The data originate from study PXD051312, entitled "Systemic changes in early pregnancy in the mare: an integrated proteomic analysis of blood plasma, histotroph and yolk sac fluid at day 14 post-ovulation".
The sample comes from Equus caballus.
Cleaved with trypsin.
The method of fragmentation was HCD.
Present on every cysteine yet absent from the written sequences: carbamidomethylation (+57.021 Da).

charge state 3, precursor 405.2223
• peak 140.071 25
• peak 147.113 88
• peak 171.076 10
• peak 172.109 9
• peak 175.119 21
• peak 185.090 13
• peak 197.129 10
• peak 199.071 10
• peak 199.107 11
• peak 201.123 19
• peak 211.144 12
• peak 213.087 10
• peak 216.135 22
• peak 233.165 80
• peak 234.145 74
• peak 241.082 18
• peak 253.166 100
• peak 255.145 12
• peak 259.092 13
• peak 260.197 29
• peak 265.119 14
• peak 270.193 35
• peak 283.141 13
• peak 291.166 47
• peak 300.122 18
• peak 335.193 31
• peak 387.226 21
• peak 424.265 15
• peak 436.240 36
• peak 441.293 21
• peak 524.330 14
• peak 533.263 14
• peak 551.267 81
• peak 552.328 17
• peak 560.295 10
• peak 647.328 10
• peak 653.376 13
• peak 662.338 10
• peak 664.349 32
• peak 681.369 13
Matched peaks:
- y1 +K, 147.113
- y2 +S, 234.145
- y3 +G, 291.166
- y6 +EEL, 662.338
- y8^3 +GQ, 283.141
- b2 +IR, 270.193
- b4 +PG, 424.265
- b5 +Q, 552.328
- b6 +E, 681.369
- y2-18, 216.135
- y4-17, 387.226
- b2-17, 253.166
- b3-18^2, 175.119
- a5, 524.330
- a6, 653.376
- int EE-18, 241.082
- int EE, 259.092
Proposed sequence: IRPGQEELGSK [0.99]
Modified residues: none
Chemical formula: C51H88N16O18
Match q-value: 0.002
Observed mass: 1212.645 Da
Residues whose order the peaks leave open: I1-R2, E7-L8
Probably co-isolated: FIDTTSK [z=2] - y3 335.193, y4 436.240, y5 551.267, y6 664.349